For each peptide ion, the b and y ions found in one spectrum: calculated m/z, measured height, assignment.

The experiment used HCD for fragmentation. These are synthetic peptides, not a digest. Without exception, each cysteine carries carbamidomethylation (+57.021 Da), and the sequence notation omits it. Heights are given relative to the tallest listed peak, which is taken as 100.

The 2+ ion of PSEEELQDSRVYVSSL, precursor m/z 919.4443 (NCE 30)
1740.8286 → 43 (y15); 1653.7966 → 21 (y14); 1524.7540 → 41 (y13); 1395.7114 → 70 (y12)
1266.6688 → 75 (y11); 1153.5848 → 99 (y10); 1025.5262 → 77 (y9); 928.3894 → 27 (b8)
910.4993 → 99 (y8); 823.4672 → 28 (y7); 766.8650 → 45 (b13²⁺); 717.3308 → 55 (b12²⁺)
685.3039 → 56 (b6); 635.7991 → 100 (b11²⁺); 586.2650 → 59 (b10²⁺); 572.2198 → 70 (b5)
443.1772 → 47 (b4); 314.1347 → 54 (b3); 306.1660 → 25 (y3); 219.1339 → 47 (y2)
185.0921 → 77 (b2); 132.1019 → 20 (y1)

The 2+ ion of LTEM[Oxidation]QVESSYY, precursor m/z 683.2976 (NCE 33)
1021.4507 → 6 (b9); 847.3866 → 7 (b7); 718.3440 → 24 (b6); 619.2756 → 16 (b5)
491.2170 → 6 (b4); 345.1445 → 38 (y2); 215.1390 → 17 (b2); 182.0812 → 100 (y1)

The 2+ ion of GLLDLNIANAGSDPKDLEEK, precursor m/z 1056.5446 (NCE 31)
1713.8654 → 5 (y16); 1600.7812 → 18 (y15); 1594.8071 → 2 (b16); 1486.7384 → 11 (y14)
1373.6543 → 43 (y13); 1302.6172 → 22 (y12); 1254.6324 → 3 (b13); 1188.5742 → 16 (y11)
1117.5371 → 21 (y10); 1060.5157 → 5 (y9); 995.5520 → 8 (b10); 973.4836 → 4 (y8)
924.5149 → 2 (b9); 858.4567 → 100 (y7); 857.4363 → 9 (y16²⁺); 810.4720 → 4 (b8)
800.8943 → 6 (y15²⁺); 761.4039 → 1 (y6); 743.8728 → 2 (y14²⁺); 739.4349 → 17 (b7)
687.3308 → 2 (y13²⁺); 633.3090 → 8 (y5); 626.3508 → 15 (b6); 518.2820 → 9 (y4)
512.3079 → 14 (b5); 405.1980 → 6 (y3); 399.2238 → 34 (b4); 284.1969 → 6 (b3)
276.1554 → 9 (y2); 171.1128 → 1 (b2); 147.1128 → 2 (y1)

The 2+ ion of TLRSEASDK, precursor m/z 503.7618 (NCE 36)
860.4108 → 100 (b8); 745.3839 → 30 (b7); 658.3519 → 26 (b6); 636.2835 → 14 (y6)
587.3148 → 56 (b5); 420.2089 → 12 (y4); 371.2401 → 12 (b3); 349.1718 → 20 (y3)
262.1397 → 31 (y2); 215.1390 → 20 (b2); 147.1128 → 82 (y1)

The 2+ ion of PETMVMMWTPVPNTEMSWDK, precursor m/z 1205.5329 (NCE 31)
1852.8066 → 2 (y15); 1721.7662 → 3 (y14); 1590.7257 → 10 (y13); 1404.6464 → 30 (y12)
1303.5988 → 74 (y11); 1303.5884 → 74 (b11); 1107.4775 → 100 (y9); 1107.4672 → 100 (b9)
1010.4247 → 2 (y8); 1006.4195 → 10 (b8); 976.4412 → 1 (y16²⁺); 896.3818 → 7 (y7)
820.3402 → 16 (b7); 795.3342 → 6 (y6); 689.2997 → 38 (b6); 666.2916 → 14 (y5)
558.2592 → 43 (b5); 535.2511 → 14 (y4); 459.1908 → 40 (b4); 448.2191 → 4 (y3)
328.1503 → 44 (b3); 262.1397 → 7 (y2); 227.1026 → 21 (b2); 147.1128 → 3 (y1)

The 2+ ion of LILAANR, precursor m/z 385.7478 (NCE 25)
657.4042 → 5 (y6); 544.3202 → 100 (y5); 482.3337 → 1 (b5); 431.2361 → 25 (y4)
411.2966 → 1 (b4); 360.1990 → 8 (y3); 340.2595 → 2 (b3); 329.2057 → 1 (y6²⁺)
289.1619 → 1 (y2); 272.6637 → 3 (y5²⁺); 227.1754 → 23 (b2); 216.1217 → 1 (y4²⁺)
175.1190 → 2 (y1)

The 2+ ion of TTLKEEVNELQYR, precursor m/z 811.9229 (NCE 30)
1448.7268 → 1 (b12); 1420.7430 → 7 (y11); 1307.6591 → 24 (y10); 1285.6635 → 1 (b11)
1179.5641 → 100 (y9); 1157.6049 → 2 (b10); 1050.5215 → 53 (y8); 1044.5208 → 3 (b9)
921.4789 → 31 (y7); 915.4782 → 1 (b8); 822.4105 → 37 (y6); 801.4352 → 8 (b7)
761.3990 → 9 (y12²⁺); 710.8752 → 37 (y11²⁺); 708.3675 → 9 (y5); 702.3668 → 14 (b6)
654.3331 → 55 (y10²⁺); 579.3250 → 15 (y4); 573.3243 → 18 (b5); 466.2408 → 10 (y3)
444.2816 → 5 (b4); 338.1823 → 9 (y2); 316.1867 → 3 (b3); 203.1026 → 14 (b2)
175.1190 → 6 (y1)

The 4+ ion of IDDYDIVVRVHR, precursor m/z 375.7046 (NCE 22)
735.3196 → 2 (b6); 636.3464 → 1 (y10²⁺); 622.2355 → 21 (b5); 578.8329 → 15 (y9²⁺)
507.2086 → 4 (b4); 497.3012 → 22 (y8²⁺); 462.9090 → 1 (y11³⁺); 439.7878 → 28 (y7²⁺)
411.2463 → 1 (y3); 386.2244 → 2 (y9³⁺); 383.2458 → 100 (y6²⁺); 344.1452 → 7 (b3)
333.7115 → 38 (y5²⁺); 331.8699 → 1 (y8³⁺); 293.5276 → 3 (y7³⁺); 284.1773 → 2 (y4²⁺)
255.8329 → 5 (y6³⁺); 229.1183 → 4 (b2); 175.1190 → 9 (y1)

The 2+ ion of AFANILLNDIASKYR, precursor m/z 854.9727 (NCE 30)
1490.8325 → 7 (y13); 1419.7954 → 8 (y12); 1305.7526 → 14 (y11); 1192.6685 → 100 (y10)
1079.5844 → 82 (y9); 972.5149 → 3 (b9); 966.5003 → 62 (y8); 852.4574 → 15 (y7)
819.4541 → 6 (y14²⁺); 745.9199 → 26 (y13²⁺); 743.4450 → 4 (b7); 737.4304 → 20 (y6)
710.4014 → 16 (y12²⁺); 653.3799 → 6 (y11²⁺); 630.3610 → 10 (b6); 624.3464 → 15 (y5)
596.8379 → 10 (y10²⁺); 553.3093 → 9 (y4); 517.2769 → 31 (b5); 483.7538 → 1 (y8²⁺)
466.2773 → 9 (y3); 404.1928 → 32 (b4); 338.1823 → 9 (y2); 290.1499 → 13 (b3)
219.1128 → 26 (b2); 175.1190 → 8 (y1)

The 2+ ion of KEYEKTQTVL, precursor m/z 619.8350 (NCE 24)
1110.5677 → 25 (y9); 1107.5681 → 2 (b9); 1008.4996 → 6 (b8); 981.5251 → 20 (y8)
907.4520 → 8 (b7); 818.4618 → 4 (y7); 779.3934 → 3 (b6); 689.4192 → 5 (y6)
678.3457 → 6 (b5); 561.3243 → 2 (y5); 554.2877 → 100 (b9²⁺); 550.2507 → 12 (b4)
504.7535 → 14 (b8²⁺); 491.2662 → 1 (y8²⁺); 460.2766 → 2 (y4); 454.2296 → 2 (b7²⁺)
421.2082 → 6 (b3); 332.2180 → 2 (y3); 258.1448 → 4 (b2); 231.1703 → 6 (y2)
132.1019 → 1 (y1)

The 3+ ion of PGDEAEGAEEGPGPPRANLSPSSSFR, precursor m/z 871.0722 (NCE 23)
1257.5782 → 23 (y25²⁺); 1229.0675 → 20 (y24²⁺); 1107.0327 → 49 (y22²⁺); 1071.5142 → 55 (y21²⁺)
1006.9929 → 100 (y20²⁺); 985.3745 → 19 (b10); 978.4821 → 22 (y19²⁺); 942.9636 → 28 (y18²⁺)
878.4423 → 23 (y17²⁺); 813.9210 → 76 (y16²⁺); 785.4102 → 30 (y15²⁺); 727.2893 → 23 (b8)
599.2308 → 37 (b6); 470.1881 → 15 (b5); 399.1510 → 29 (b4); 270.1085 → 27 (b3)

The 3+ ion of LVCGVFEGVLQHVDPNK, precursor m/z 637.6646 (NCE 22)
899.4512 → 8 (y16²⁺); 849.9171 → 100 (y15²⁺); 825.9191 → 5 (b15²⁺); 777.3927 → 10 (b14²⁺)
769.9017 → 30 (y14²⁺); 741.3910 → 6 (y13²⁺); 709.3628 → 3 (y6); 691.8568 → 26 (y12²⁺)
572.3038 → 3 (y5); 553.8013 → 4 (y10²⁺); 529.2803 → 6 (b5); 473.2354 → 2 (y4)
430.2119 → 3 (b4); 373.1904 → 13 (b3); 358.2085 → 15 (y3); 261.1557 → 3 (y2)
213.1598 → 33 (b2); 147.1128 → 2 (y1)